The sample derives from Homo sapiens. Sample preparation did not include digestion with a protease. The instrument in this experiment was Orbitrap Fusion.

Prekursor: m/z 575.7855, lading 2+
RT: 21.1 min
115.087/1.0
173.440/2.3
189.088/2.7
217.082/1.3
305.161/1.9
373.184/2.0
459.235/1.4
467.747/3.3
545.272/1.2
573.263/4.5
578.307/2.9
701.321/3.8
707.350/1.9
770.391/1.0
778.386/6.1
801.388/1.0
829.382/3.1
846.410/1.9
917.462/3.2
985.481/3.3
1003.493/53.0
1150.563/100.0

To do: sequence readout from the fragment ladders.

The precursor ion (m/z 575.7855, charge 2+) has a neutral mass of 1149.556 Da.

y series | from C-terminus | start H2O + H+ (19.018):
y(n) 578.307: +559.289 = a gap that this step does not resolve
y(n) 707.350: +129.043 = E
y(n) 778.386: +71.036 = A
Mass difference, last y ion to MH+: 372.18 = maybe W + W

We read the b series from the N-terminus, starting from a proton (1.007):
b2 217.082: +216.075 = a gap, perhaps C + L/I, or D + T, or E + S
b3 373.184: +156.102 = R
b5 573.263: +200.079 = a gap, perhaps A + E, or C + P
b6 701.321: +128.058 = Q
b7 829.382: +128.061 = Q
b8 985.481: +156.099 = R
Taking water and the last b ion from MH+ leaves 147.07 = F

Putting the steps together: {216.075}RAEQQRF. This is not a full sequence.

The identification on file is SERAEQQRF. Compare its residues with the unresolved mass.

216.075: SE, 216.075 by calculation
Calculated mass 1149.553 Da; observed 1149.556 Da.

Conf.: 0.99
Assigned peaks: 189.088 -> a2, 217.082 -> b2, 305.161 -> y2-NH3, 373.184 -> b3, 459.235 -> y7-NH3^2+, 467.747 -> y7^2+, 545.272 -> a5, 573.263 -> b5, 578.307 -> y4, 701.321 -> b6, 707.350 -> y5, 778.386 -> y6, 801.388 -> a7, 829.382 -> b7, 917.462 -> y7-NH3, 985.481 -> b8, 1150.563 -> p